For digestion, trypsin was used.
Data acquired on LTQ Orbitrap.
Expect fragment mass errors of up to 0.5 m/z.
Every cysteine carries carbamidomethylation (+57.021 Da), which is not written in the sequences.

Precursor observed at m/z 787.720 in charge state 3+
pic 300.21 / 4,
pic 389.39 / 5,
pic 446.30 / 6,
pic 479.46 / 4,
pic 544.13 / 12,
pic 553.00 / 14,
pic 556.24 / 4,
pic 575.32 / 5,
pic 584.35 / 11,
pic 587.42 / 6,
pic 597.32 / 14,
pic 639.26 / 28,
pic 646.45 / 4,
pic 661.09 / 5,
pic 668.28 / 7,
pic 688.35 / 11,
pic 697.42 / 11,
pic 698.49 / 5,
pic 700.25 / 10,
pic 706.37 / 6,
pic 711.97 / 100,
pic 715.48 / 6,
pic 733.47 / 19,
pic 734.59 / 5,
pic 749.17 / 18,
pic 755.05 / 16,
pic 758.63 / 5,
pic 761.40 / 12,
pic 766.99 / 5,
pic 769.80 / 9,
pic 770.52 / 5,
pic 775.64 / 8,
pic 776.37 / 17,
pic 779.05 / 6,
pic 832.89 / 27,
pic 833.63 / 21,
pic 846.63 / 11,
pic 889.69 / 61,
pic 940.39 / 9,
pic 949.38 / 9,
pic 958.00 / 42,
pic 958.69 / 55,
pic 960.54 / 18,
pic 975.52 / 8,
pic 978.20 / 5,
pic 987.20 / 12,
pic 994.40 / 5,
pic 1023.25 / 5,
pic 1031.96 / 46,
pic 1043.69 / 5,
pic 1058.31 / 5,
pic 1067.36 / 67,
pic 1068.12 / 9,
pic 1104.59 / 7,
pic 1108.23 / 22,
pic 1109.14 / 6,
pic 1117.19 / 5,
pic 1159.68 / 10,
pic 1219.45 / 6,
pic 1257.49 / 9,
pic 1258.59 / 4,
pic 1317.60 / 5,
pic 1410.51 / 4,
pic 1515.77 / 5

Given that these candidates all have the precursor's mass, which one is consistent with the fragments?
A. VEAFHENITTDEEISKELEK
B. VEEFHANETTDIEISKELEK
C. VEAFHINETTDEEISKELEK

C
How many b and y ions match? 22 for A, 11 for B and 25 for C.

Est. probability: 0.99
Fragment ions:
300.21,b3
389.39,y3
553.00,y9^2+
584.35,b5
639.26,y16^3+
646.45,y5
661.09,y11^2+
688.35,y17^3+
697.42,b6
698.49,b6 isotope
715.48,y6-H2O
733.47,y6
734.59,y6 isotope
755.05,y19^3+
758.63,b13^2+
766.99,y13-H2O^2+
776.37,y13^2+
832.89,y14^2+
846.63,y7
889.69,y15^2+
940.39,b8
958.00,y16^2+
975.52,y8
978.20,b17-H2O^2+
987.20,b17^2+
1031.96,y17^2+
1043.69,b18^2+
1067.36,y18^2+
1104.59,y9
1108.23,b19^2+
1257.49,b11
1258.59,b11 isotope
1515.77,b13